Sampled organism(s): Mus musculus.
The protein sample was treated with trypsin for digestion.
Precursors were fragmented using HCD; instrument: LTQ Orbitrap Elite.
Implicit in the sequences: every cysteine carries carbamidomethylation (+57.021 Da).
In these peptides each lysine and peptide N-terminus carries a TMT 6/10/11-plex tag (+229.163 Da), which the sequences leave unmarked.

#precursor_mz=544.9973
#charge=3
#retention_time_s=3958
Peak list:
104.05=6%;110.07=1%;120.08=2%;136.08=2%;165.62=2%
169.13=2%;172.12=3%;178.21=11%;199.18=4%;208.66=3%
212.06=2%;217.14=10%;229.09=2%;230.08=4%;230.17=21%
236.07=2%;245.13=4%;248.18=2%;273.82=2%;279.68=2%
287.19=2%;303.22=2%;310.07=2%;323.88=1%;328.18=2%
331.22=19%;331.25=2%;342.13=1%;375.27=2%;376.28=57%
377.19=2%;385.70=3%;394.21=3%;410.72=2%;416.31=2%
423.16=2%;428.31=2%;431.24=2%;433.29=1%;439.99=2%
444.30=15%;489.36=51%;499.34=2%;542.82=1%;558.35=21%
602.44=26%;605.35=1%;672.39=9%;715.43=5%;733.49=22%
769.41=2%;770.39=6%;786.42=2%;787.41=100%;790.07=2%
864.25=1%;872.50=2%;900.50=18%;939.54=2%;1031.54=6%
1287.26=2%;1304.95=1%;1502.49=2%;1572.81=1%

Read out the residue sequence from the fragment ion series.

The precursor ion at m/z 544.9973 carries charge 3+, so its neutral mass is 1631.970 Da.

y series | from C-terminus | start H2O + H+ (19.018):
y1 376.28: +357.26 = K(+229.16)
y2 489.36: +113.08 = L/I
y3 602.44: +113.08 = L/I
y4 733.49: +131.05 = M
Final y -> MH+: 899.49 = residues not identified by this step

The b-ion series, read from the N-terminus, with a start of 1.007 (one proton):
b1 331.22: +330.21 = T with the terminal +229.16
b2 444.30: +113.08 = L/I
b3 558.35: +114.05 = N
b4 672.39: +114.04 = N
b5 787.41: +115.02 = D
b6 900.50: +113.09 = L/I
b7 1031.54: +131.04 = M
Between the last b ion and the whole peptide (MH+ - H2O): 583.43 = residues not identified by this step

We match the spectrum to TLNNDIMLIK, calculated mass 1631.969 Da. Caveat: nothing in these steps tells L from I.

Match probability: 98%
Fragment assignments: 104.05 M immonium, 217.14 internal IM-CO, 229.09 internal NN, 230.08 internal ND, 230.17 intact tag, 245.13 internal IM, 303.22 a1+, 331.22 b1+, 376.28 y1+, 416.31 a2+, 444.30 b2+, 489.36 y2+, 558.35 b3+, 602.44 y3+, 672.39 b4+, 733.49 y4+, 769.41 b5-H2O+, 770.39 b5-NH3+, 787.41 b5+, 872.50 a6+, 900.50 b6+, 1031.54 b7+